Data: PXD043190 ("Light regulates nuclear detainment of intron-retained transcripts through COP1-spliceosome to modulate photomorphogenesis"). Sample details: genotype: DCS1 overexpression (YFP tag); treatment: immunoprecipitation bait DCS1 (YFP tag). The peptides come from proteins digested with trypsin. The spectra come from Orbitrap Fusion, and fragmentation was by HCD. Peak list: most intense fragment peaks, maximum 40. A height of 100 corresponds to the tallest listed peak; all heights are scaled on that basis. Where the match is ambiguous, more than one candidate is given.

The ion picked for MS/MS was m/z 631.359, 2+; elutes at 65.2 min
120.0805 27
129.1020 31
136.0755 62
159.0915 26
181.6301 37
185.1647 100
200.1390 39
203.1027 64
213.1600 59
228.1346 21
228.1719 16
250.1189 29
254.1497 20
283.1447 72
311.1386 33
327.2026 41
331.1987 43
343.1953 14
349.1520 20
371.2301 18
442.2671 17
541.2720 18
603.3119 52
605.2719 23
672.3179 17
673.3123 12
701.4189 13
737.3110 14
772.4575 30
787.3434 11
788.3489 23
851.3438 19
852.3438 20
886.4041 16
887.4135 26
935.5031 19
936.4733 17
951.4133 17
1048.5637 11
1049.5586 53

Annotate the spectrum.
Imm-Y = 136.0755; a2 = 185.1647; int LN-CO = 200.1390; y2 = 203.1027; b2 = 213.1600; int LN = 228.1346; int VK = 228.1719; b3 = 327.2026; y3 = 331.1987; int AGTL = 343.1953; int NYA = 349.1520; int GTLV = 371.2301; y7 = 701.4189; y8 = 772.4575; y10 = 1049.5586

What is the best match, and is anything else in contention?
VLNYAGTLVKPS
ID confidence: confident, 99%
Runners-up: none found

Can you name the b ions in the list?
b2 and b3.